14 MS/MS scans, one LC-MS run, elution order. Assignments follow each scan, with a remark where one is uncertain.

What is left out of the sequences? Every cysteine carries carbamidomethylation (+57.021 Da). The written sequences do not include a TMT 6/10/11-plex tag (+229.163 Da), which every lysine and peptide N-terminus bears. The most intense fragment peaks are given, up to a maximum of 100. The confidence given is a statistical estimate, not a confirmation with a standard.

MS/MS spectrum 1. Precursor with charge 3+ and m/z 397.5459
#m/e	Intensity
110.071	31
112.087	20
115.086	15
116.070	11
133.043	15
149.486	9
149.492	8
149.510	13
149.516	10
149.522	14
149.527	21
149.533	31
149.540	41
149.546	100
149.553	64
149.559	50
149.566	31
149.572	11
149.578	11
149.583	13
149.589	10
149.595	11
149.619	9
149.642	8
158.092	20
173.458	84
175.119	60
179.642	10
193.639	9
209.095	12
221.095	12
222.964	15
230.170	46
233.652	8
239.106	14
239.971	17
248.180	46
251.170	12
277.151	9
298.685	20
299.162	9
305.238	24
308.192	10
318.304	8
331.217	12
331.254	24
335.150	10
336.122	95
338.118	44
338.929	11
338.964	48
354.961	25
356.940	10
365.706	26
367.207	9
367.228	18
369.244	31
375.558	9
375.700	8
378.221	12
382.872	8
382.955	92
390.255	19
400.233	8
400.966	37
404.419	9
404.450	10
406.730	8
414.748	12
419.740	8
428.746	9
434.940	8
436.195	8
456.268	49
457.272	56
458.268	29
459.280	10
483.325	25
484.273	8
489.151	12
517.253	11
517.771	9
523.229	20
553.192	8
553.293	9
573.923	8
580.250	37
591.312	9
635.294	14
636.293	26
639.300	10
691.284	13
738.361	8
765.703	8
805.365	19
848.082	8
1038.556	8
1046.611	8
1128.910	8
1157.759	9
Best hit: RPQGSTCR
Confidence: 0.90
Other contenders: nothing close
Calculated monoisotopic mass: 1189.6189 Da | Cleavages seen: 7 of 7 | Precursor neutral mass: 1189.616 Da | Order not shown by the fragments: none
Identified fragments: 112.087 immonium R-NH3 | 133.043 immonium C(cam) | 158.092 y_1-NH3 | 175.119 y_1 | 193.639 b_1++ | 230.170 whole tag | 233.652 b_2-NH3++ | 335.150 y_2 | 378.221 b_5++ | 419.740 b_6-H2O++ | 428.746 b_6++ | 436.195 y_3 | 483.325 b_2 | 523.229 y_4 | 580.250 y_5 | 691.284 y_6-NH3 | 805.365 y_7

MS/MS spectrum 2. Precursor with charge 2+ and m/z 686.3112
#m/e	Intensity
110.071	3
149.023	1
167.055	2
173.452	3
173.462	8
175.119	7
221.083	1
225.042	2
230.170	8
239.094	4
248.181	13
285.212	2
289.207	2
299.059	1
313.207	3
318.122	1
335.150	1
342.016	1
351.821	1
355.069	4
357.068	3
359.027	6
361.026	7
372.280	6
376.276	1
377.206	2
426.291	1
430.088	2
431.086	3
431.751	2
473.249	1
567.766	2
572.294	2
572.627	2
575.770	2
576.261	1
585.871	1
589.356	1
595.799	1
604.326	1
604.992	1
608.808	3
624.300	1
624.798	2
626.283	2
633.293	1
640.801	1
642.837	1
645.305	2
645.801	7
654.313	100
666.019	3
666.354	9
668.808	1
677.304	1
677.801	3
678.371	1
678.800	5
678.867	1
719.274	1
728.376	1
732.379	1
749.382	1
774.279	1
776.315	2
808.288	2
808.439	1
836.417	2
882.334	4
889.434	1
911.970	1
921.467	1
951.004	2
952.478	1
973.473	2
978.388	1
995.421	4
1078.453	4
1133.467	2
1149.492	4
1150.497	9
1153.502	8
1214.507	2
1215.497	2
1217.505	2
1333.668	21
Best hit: M(ox)IYCSHCR
Confidence: 0.90
Other contenders: nothing close
Calculated monoisotopic mass: 1370.6096 Da | Cleavages seen: 5 of 7 | Precursor neutral mass: 1370.608 Da | Order not shown by the fragments: C4-H6
Identified fragments: 110.071 immonium H | 175.119 y_1 | 230.170 whole tag | 318.122 y_2-NH3 | 335.150 y_2 | 377.206 b_1 | 426.291 b_2-CH4SO | 589.356 b_3-CH4SO | 654.313 precursor-CH4SO++ | 677.304 precursor-H2O++ | 677.801 precursor-NH3++ | 719.274 y_5 | 749.382 b_4-CH4SO | 836.417 b_5-CH4SO | 882.334 y_6 | 973.473 b_6-CH4SO | 978.388 y_7-NH3 | 995.421 y_7

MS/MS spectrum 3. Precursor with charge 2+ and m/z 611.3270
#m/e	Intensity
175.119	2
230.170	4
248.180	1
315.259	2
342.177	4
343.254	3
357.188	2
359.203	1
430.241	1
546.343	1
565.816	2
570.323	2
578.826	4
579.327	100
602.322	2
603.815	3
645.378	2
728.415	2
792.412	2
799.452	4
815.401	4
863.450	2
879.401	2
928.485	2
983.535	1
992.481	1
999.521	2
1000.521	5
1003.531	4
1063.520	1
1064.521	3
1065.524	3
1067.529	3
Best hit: LGSSAM(ox)APSR
Confidence: 0.90
Other contenders: nothing close
Calculated monoisotopic mass: 1220.6386 Da | Cleavages seen: 5 of 9 | Precursor neutral mass: 1220.639 Da | Order not shown by the fragments: G2-A5, P8-S9
Identified fragments: 175.119 y_1 | 230.170 whole tag | 315.259 a_1 | 342.177 y_3-NH3 | 343.254 b_1 | 359.203 y_3 | 430.241 y_4 | 579.327 precursor-CH4SO++ | 602.322 precursor-H2O++ | 645.378 b_5 | 728.415 b_6-CH4SO | 792.412 b_6 | 799.452 b_7-CH4SO | 815.401 y_9-CH4SO | 863.450 b_7 | 879.401 y_9 | 983.535 b_9-CH4SO

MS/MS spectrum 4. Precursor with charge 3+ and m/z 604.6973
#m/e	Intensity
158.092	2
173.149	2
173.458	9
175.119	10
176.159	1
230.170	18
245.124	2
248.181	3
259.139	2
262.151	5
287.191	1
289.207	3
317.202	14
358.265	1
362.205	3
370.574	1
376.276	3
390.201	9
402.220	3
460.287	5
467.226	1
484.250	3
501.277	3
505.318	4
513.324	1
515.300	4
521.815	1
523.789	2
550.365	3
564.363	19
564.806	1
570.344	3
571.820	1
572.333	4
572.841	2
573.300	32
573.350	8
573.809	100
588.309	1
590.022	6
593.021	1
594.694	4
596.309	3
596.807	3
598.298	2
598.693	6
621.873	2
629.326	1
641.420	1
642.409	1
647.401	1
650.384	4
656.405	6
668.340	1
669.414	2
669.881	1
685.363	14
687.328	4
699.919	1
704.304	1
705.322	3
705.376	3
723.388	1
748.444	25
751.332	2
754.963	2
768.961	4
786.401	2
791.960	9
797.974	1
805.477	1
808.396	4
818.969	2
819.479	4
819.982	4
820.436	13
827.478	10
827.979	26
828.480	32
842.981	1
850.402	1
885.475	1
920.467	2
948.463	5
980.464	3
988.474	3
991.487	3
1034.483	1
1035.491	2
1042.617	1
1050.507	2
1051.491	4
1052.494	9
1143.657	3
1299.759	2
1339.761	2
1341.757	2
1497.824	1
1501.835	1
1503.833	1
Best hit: SPVGVTKPSPQTR
Confidence: 0.99
Other contenders: nothing close
Calculated monoisotopic mass: 1811.0671 Da | Cleavages seen: 11 of 12 | Precursor neutral mass: 1811.070 Da | Order not shown by the fragments: P10-Q11
Identified fragments: 158.092 y_1-NH3 | 175.119 y_1 | 230.170 whole tag | 259.139 y_2-NH3 | 289.207 a_1 | 317.202 b_1 | 484.250 y_4-NH3 | 501.277 y_4 | 513.324 b_3 | 521.815 y_7++ | 564.363 b_7++ | 570.344 b_4 | 572.333 y_8++ | 588.309 y_5 | 598.693 precursor-H2O+++ | 621.873 y_9++ | 641.420 a_5 | 647.401 b_9-H2O++ | 650.384 y_10++ | 656.405 b_9++ | 668.340 y_6-NH3 | 669.414 b_5 | 685.363 y_6 | 699.919 y_11++ | 748.444 y_12++ | 768.961 b_11++ | 819.479 b_12++ | 819.982 b_12++ isotope | 1042.617 y_7 | 1299.759 y_10

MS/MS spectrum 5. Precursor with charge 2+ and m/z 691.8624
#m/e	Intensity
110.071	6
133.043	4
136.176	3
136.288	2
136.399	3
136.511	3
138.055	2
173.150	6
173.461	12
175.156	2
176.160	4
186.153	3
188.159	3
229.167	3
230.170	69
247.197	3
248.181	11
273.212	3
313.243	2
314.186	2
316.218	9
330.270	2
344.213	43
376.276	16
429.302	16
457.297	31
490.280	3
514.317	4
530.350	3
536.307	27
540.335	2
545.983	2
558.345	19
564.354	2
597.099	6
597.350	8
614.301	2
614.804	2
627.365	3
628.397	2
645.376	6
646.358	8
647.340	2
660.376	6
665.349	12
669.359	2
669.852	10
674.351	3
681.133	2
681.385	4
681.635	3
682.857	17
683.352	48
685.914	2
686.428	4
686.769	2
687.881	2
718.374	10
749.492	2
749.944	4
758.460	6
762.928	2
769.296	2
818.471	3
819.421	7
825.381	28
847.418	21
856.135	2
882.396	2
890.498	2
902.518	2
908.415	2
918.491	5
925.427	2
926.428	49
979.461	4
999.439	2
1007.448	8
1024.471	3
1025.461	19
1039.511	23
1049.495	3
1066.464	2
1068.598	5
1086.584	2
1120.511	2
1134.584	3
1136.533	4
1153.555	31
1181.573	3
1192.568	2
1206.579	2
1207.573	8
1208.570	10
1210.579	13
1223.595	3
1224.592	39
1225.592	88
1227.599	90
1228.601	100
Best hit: NLTCECK
Confidence: 0.99
Other contenders: nothing close
Calculated monoisotopic mass: 1381.7100 Da | Cleavages seen: 6 of 6 | Precursor neutral mass: 1381.710 Da | Order not shown by the fragments: none
Identified fragments: 133.043 immonium C(cam) | 230.170 whole tag | 316.218 a_1 | 344.213 b_1 | 376.276 y_1 | 429.302 a_2 | 457.297 b_2 | 530.350 a_3 | 536.307 y_2 | 540.335 b_3-H2O | 558.345 b_3 | 647.340 y_3-H2O | 665.349 y_3 | 682.857 precursor-H2O++ | 683.352 precursor-NH3++ | 718.374 b_4 | 819.421 a_5 | 825.381 y_4 | 847.418 b_5 | 908.415 y_5-H2O | 926.428 y_5 | 979.461 a_6 | 1007.448 b_6 | 1039.511 y_6

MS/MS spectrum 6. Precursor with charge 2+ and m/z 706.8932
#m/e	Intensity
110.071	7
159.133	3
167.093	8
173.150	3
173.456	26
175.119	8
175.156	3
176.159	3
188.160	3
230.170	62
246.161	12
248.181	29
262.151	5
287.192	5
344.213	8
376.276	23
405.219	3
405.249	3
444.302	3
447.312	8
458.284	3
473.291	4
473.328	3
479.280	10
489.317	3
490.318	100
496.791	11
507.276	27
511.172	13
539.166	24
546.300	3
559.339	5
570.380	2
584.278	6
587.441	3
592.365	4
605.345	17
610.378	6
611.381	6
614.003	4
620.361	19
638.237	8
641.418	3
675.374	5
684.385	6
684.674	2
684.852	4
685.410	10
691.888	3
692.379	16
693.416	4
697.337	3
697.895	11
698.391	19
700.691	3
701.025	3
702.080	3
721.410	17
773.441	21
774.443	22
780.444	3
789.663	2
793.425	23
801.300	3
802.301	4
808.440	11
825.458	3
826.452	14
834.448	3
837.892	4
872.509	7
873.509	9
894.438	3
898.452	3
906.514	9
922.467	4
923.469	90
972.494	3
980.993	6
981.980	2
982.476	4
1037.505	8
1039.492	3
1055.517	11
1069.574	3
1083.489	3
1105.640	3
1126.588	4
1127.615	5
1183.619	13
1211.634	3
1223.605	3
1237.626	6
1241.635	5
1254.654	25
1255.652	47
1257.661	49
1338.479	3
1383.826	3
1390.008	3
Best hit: GGYTLSDNK
Confidence: 0.60
Other contenders: GGYTLDSNK (prob. 0.10); GGYLTDSNK (prob. 0.05)
Two adjacent residues could be the other way round.
Precursor neutral mass: 1411.772 Da
Identified fragments (best match): 230.170 whole tag | 287.192 b_1 | 344.213 b_2 | 376.276 y_1 | 473.291 y_2-NH3 | 479.280 a_3 | 490.318 y_2 | 507.276 b_3 | 605.345 y_3 | 692.379 y_4 | 693.416 a_5 | 721.410 b_5 | 780.444 a_6 | 808.440 b_6 | 906.514 y_6 | 923.469 b_7 | 1037.505 b_8 | 1069.574 y_7 | 1126.588 y_8

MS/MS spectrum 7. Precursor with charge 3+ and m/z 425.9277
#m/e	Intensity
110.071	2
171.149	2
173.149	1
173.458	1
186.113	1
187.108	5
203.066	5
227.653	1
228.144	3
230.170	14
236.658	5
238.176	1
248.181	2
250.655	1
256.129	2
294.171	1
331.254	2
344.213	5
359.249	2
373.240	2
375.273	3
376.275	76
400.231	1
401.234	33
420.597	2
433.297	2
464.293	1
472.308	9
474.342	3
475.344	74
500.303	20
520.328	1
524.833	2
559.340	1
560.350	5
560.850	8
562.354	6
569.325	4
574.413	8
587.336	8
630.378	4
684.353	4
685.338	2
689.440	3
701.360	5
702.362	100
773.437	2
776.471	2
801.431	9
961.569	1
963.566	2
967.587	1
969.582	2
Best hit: NGVSDVVK
Confidence: 0.99
Other contenders: nothing close
Calculated monoisotopic mass: 1274.7600 Da | Cleavages seen: 7 of 7 | Precursor neutral mass: 1274.761 Da | Order not shown by the fragments: none
Identified fragments: 187.108 int. VS | 203.066 int. SD | 230.170 whole tag | 238.176 y_2++ | 344.213 b_1 | 359.249 y_1-NH3 | 373.240 a_2 | 376.275 y_1 | 401.234 b_2 | 472.308 a_3 | 475.344 y_2 | 500.303 b_3 | 559.340 a_4 | 569.325 b_4-H2O | 574.413 y_3 | 587.336 b_4 | 684.353 b_5-H2O | 685.338 b_5-NH3 | 689.440 y_4 | 702.362 b_5 | 773.437 a_6 | 776.471 y_5 | 801.431 b_6

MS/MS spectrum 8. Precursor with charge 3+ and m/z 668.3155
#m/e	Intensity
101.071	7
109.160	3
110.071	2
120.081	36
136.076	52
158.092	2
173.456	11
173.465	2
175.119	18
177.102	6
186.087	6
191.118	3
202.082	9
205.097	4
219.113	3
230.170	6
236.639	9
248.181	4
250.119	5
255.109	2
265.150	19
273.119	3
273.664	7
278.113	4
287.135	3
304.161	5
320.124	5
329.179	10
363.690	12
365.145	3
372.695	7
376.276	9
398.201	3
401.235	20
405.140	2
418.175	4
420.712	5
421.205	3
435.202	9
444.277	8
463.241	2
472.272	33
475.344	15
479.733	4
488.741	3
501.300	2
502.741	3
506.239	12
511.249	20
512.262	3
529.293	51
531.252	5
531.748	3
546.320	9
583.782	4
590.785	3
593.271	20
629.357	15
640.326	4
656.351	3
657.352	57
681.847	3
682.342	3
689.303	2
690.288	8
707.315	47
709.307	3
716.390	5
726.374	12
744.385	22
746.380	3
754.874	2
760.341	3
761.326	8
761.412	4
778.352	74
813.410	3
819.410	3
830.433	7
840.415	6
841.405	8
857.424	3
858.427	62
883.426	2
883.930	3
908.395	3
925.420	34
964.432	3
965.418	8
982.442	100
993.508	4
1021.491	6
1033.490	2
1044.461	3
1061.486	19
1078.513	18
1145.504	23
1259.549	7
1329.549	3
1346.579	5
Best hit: GNAGQSNYGFANSAMER
Confidence: 0.99
Other contenders: nothing close
Calculated monoisotopic mass: 2001.9166 Da | Cleavages seen: 15 of 16 | Precursor neutral mass: 2001.925 Da | Order not shown by the fragments: G1-N2
Identified fragments: 101.071 immonium Q | 120.081 immonium F | 136.076 immonium Y | 158.092 y_1-NH3 | 175.119 y_1 | 177.102 int. GF-CO | 186.087 int. NA | 191.118 int. FA-CO | 202.082 int. SN | 205.097 int. GF | 219.113 int. FA | 230.170 whole tag | 250.119 int. NY-CO | 255.109 int. GQS-H2O | 273.119 int. GQS | 278.113 int. NY | 287.135 y_2-NH3 | 304.161 y_2 | 365.145 int. SNY | 401.235 b_2 | 418.175 y_3-NH3 | 435.202 y_3 | 444.277 a_3 | 472.272 b_3 | 501.300 a_4 | 506.239 y_4 | 512.262 b_4-NH3 | 529.293 b_4 | 593.271 y_5 | 629.357 a_5 | 640.326 b_5-NH3 | 657.352 b_5 | 689.303 y_6-H2O | 690.288 y_6-NH3 | 707.315 y_6 | 716.390 a_6 | 726.374 b_6-H2O | 744.385 b_6 | 760.341 y_7-H2O | 761.326 y_7-NH3 | 778.352 y_7 | 830.433 a_7 | 840.415 b_7-H2O | 841.405 b_7-NH3 | 858.427 b_7 | 908.395 y_8-NH3 | 925.420 y_8 | 964.432 y_9-H2O | 965.418 y_9-NH3 | 982.442 y_9 | 1021.491 b_8 | 1061.486 b_9-NH3 | 1078.513 b_9 | 1145.504 y_10 | 1259.549 y_11 | 1329.549 y_12-NH3 | 1346.579 y_12

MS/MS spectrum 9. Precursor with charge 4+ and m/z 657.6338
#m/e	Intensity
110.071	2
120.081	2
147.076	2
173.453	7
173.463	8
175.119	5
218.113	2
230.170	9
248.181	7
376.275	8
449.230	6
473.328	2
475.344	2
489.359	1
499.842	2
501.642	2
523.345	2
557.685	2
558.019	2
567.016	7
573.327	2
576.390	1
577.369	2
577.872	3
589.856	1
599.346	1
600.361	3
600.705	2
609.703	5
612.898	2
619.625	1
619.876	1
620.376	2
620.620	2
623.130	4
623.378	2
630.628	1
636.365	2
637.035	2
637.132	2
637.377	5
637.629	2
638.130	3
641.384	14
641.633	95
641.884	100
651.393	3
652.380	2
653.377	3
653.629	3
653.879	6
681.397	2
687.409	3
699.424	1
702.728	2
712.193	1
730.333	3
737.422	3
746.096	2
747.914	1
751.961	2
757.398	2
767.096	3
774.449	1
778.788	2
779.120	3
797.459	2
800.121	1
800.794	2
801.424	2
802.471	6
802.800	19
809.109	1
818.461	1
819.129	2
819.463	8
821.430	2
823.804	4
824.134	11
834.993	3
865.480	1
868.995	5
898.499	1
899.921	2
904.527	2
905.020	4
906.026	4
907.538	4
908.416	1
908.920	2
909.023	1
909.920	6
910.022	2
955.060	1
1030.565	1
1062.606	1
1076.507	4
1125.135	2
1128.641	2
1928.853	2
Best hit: VSKNEEKPVQMM(ox)FK
Confidence: 0.45
Other contenders: VSKNEEKPVQM(ox)MFK (prob. 0.40)
These differ only in where the modification sits.
Precursor neutral mass: 2626.506 Da
Identified fragments (best match): 120.081 immonium F | 230.170 whole tag | 376.275 y_1 | 501.642 b_7+++ | 523.345 y_2 | 567.016 b_9+++ | 573.327 b_6++ | 609.703 b_10+++ | 641.633 precursor-CH4SO++++ | 641.884 precursor-CH4SO++++ isotope | 653.377 b_11+++ | 737.422 y_4-CH4SO | 751.961 b_7++ | 767.096 y_13+++ | 801.424 y_4 | 865.480 y_5-CH4SO | 1128.641 b_6-NH3

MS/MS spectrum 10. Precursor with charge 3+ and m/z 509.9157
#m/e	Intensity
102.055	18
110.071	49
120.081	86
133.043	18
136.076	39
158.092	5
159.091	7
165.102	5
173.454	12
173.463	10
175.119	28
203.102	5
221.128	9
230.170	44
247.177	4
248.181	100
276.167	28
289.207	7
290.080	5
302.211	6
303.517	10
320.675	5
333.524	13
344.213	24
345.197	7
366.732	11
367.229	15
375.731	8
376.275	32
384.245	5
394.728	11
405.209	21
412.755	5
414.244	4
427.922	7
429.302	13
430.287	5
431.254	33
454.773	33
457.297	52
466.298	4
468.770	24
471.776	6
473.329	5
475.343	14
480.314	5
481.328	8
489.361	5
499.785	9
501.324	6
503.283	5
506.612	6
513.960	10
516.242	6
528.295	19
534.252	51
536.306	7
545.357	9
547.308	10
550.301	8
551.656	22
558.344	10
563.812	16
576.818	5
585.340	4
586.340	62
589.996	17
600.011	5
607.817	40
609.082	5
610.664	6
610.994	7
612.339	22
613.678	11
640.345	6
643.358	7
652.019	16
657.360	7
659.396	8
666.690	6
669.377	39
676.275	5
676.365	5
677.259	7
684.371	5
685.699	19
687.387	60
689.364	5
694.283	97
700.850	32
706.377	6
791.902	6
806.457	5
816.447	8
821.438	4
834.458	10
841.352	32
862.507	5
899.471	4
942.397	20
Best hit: NLETFCEETR
Confidence: 0.99
Other contenders: nothing close
Calculated monoisotopic mass: 1526.7238 Da | Cleavages seen: 9 of 9 | Precursor neutral mass: 1526.725 Da | Order not shown by the fragments: none
Identified fragments: 102.055 immonium E | 120.081 immonium F | 133.043 immonium C(cam) | 158.092 y_1-NH3 | 175.119 y_1 | 230.170 whole tag | 276.167 y_2 | 344.213 b_1 | 405.209 y_3 | 429.302 a_2 | 457.297 b_2 | 516.242 y_4-H2O | 534.252 y_4 | 558.344 a_3 | 586.340 b_3 | 659.396 a_4 | 669.377 b_4-H2O | 676.275 y_5-H2O | 677.259 y_5-NH3 | 687.387 b_4 | 694.283 y_5 | 806.457 a_5 | 816.447 b_5-H2O | 834.458 b_5 | 841.352 y_6 | 942.397 y_7

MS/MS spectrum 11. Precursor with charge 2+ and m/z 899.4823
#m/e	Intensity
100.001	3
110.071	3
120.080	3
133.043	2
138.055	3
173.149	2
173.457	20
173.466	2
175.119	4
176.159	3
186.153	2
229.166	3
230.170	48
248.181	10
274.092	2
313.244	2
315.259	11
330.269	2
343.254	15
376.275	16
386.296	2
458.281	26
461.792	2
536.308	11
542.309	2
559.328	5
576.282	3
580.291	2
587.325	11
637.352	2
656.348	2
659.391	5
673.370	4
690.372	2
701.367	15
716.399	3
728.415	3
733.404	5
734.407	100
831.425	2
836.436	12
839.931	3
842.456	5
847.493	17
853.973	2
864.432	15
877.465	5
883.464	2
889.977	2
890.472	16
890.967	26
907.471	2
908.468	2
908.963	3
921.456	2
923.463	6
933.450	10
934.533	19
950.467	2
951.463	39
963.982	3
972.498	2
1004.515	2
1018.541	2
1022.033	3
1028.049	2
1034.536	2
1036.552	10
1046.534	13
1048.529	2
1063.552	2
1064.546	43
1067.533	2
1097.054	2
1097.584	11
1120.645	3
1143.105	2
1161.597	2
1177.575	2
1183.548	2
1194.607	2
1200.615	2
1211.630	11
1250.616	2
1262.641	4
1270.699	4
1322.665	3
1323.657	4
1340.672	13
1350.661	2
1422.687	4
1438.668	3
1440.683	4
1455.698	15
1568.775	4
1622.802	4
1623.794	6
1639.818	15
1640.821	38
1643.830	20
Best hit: IDENYSLPTCK
Confidence: 0.99
Other contenders: nothing close
Calculated monoisotopic mass: 1796.9384 Da | Cleavages seen: 10 of 10 | Precursor neutral mass: 1796.950 Da | Order not shown by the fragments: none
Identified fragments: 133.043 immonium C(cam) | 230.170 whole tag | 315.259 a_1 | 343.254 b_1 | 376.275 y_1 | 458.281 b_2 | 536.308 y_2 | 559.328 a_3 | 587.325 b_3 | 637.352 y_3 | 673.370 a_4 | 701.367 b_4 | 716.399 y_4-H2O | 734.407 y_4 | 836.436 a_5 | 847.493 y_5 | 864.432 b_5 | 890.472 precursor-H2O++ | 890.967 precursor-NH3++ | 923.463 a_6 | 933.450 b_6-H2O | 951.463 b_6 | 1036.552 a_7 | 1046.534 b_7-H2O | 1064.546 b_7 | 1097.584 y_7 | 1161.597 b_8 | 1194.607 y_8-NH3 | 1211.630 y_8 | 1262.641 b_9 | 1322.665 y_9-H2O | 1323.657 y_9-NH3 | 1340.672 y_9 | 1422.687 b_10 | 1438.668 y_10-NH3 | 1455.698 y_10

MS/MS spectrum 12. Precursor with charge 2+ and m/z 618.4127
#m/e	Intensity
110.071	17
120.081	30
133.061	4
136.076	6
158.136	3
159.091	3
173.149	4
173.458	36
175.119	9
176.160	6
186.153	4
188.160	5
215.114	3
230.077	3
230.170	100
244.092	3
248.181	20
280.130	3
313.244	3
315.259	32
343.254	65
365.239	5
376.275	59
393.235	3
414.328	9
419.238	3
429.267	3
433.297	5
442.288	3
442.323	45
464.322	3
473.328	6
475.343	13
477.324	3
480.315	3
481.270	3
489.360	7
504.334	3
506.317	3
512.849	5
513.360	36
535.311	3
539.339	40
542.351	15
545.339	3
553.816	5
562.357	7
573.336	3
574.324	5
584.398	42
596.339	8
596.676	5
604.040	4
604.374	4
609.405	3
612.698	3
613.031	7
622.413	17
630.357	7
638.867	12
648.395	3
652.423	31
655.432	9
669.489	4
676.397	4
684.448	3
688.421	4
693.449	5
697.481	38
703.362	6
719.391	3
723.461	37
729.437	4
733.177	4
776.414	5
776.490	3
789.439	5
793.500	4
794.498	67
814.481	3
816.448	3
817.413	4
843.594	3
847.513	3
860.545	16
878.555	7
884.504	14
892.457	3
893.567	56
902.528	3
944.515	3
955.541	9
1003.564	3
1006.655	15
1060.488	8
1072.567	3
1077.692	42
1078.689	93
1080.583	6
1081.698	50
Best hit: LVAALYK
Confidence: 0.99
Other contenders: nothing close
Calculated monoisotopic mass: 1234.8055 Da | Cleavages seen: 6 of 6 | Precursor neutral mass: 1234.811 Da | Order not shown by the fragments: none
Identified fragments: 136.076 immonium Y | 230.170 whole tag | 315.259 a_1 | 343.254 b_1 | 376.275 y_1 | 414.328 a_2 | 442.323 b_2 | 513.360 b_3 | 539.339 y_2 | 584.398 b_4 | 609.405 precursor-H2O++ | 652.423 y_3 | 669.489 a_5 | 697.481 b_5 | 723.461 y_4 | 794.498 y_5 | 860.545 b_6 | 893.567 y_6

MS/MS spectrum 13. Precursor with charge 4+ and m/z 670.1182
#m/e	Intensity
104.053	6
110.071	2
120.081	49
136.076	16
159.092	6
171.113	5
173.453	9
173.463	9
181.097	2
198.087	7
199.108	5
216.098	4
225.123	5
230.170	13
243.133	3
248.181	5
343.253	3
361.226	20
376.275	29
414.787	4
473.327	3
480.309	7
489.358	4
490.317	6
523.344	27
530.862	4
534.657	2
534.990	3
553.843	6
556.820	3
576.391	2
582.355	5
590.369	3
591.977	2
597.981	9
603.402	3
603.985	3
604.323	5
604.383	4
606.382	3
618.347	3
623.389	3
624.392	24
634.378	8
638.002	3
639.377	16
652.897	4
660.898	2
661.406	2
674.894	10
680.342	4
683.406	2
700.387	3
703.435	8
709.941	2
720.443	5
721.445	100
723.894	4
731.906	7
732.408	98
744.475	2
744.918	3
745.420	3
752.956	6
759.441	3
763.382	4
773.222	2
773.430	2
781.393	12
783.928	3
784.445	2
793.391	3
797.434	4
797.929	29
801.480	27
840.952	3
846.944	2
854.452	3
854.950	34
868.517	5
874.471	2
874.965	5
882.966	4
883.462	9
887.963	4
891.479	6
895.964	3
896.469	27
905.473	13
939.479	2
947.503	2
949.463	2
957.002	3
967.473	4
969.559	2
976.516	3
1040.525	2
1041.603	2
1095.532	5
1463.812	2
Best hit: LKQMFGNADMNTFPTFK
Confidence: 0.99
Other contenders: nothing close
Calculated monoisotopic mass: 2676.4376 Da | Cleavages seen: 15 of 16 | Precursor neutral mass: 2676.444 Da | Order not shown by the fragments: K2-Q3
Identified fragments: 104.053 immonium M | 120.081 immonium F | 171.113 int. PT-CO | 181.097 int. PT-H2O | 198.087 int. NT-H2O | 199.108 int. PT | 216.098 int. NT | 230.170 whole tag | 343.253 b_1 | 361.226 y_4++ | 376.275 y_1 | 414.787 b_3++ | 480.309 b_4++ | 523.344 y_2 | 553.843 b_5++ | 582.355 b_6++ | 606.382 y_3-H2O | 624.392 y_3 | 639.377 b_7++ | 674.894 b_8++ | 703.435 y_4-H2O | 721.445 y_4 | 723.894 b_9-NH3++ | 732.408 b_9++ | 797.929 b_10++ | 854.950 b_11++ | 868.517 y_5 | 896.469 b_12-H2O++ | 905.473 b_12++ | 969.559 y_6 | 1463.812 b_9

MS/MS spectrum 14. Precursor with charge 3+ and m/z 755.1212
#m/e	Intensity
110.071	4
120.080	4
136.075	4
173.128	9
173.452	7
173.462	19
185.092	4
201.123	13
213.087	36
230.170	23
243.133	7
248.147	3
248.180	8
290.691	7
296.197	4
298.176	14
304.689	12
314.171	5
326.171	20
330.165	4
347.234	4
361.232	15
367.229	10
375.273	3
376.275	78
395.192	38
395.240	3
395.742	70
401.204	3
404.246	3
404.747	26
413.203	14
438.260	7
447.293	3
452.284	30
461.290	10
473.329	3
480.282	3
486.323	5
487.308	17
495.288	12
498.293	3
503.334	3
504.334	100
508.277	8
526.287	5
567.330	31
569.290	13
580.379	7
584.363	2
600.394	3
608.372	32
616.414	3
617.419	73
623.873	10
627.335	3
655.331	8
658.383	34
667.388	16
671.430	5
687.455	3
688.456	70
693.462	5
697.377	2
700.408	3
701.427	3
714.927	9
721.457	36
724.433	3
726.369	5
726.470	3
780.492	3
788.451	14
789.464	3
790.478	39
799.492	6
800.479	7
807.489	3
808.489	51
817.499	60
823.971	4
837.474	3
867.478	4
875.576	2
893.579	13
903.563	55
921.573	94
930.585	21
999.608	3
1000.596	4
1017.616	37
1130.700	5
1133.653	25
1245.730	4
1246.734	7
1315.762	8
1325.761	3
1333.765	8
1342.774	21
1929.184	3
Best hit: HAGLLSLPDISLEALQK
Confidence: 0.99
Other contenders: nothing close
Calculated monoisotopic mass: 2262.3353 Da | Cleavages seen: 15 of 16 | Precursor neutral mass: 2262.342 Da | Order not shown by the fragments: A2-G3
Identified fragments: 110.071 immonium H | 173.128 int. LS-CO | 185.092 int. PD-CO | 201.123 int. LS | 213.087 int. PD | 230.170 whole tag | 243.133 int. LE | 248.147 b_3++ | 298.176 int. SLP | 304.689 b_4++ | 314.171 int. LEA | 326.171 int. LPD | 330.165 int. SLE | 361.232 b_5++ | 367.229 b_1 | 376.275 y_1 | 395.742 b_6-H2O++ | 401.204 int. SLEA | 404.747 b_6++ | 413.203 int. SLPD | 452.284 b_7-H2O++ | 461.290 b_7++ | 486.323 y_2-H2O | 487.308 y_2-NH3 | 495.288 b_3 | 504.334 y_2 | 526.287 int. PDISL | 567.330 b_9++ | 580.379 a_4 | 600.394 y_3-NH3 | 608.372 b_4 | 617.419 y_3 | 623.873 b_10++ | 655.331 int. PDISLE | 658.383 b_11-H2O++ | 667.388 b_11++ | 671.430 y_4-NH3 | 688.456 y_4 | 693.462 a_5 | 714.927 b_12-H2O++ | 721.457 b_5 | 780.492 a_6 | 788.451 b_13++ | 790.478 b_6-H2O | 799.492 y_5-H2O | 800.479 y_5-NH3 | 808.489 b_6 | 817.499 y_5 | 823.971 b_14++ | 893.579 a_7 | 903.563 b_7-H2O | 921.573 b_7 | 930.585 y_6 | 999.608 y_7-H2O | 1017.616 y_7 | 1130.700 y_8 | 1133.653 b_9 | 1245.730 y_9 | 1246.734 b_10 | 1315.762 b_11-H2O | 1325.761 y_10-NH3 | 1333.765 b_11 | 1342.774 y_10

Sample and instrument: The specimen is from Homo sapiens. Sample details: material: sperm from semen; clinical group: normal. Proteins were subjected to digestion with trypsin. Acquired on Orbitrap Fusion with HCD.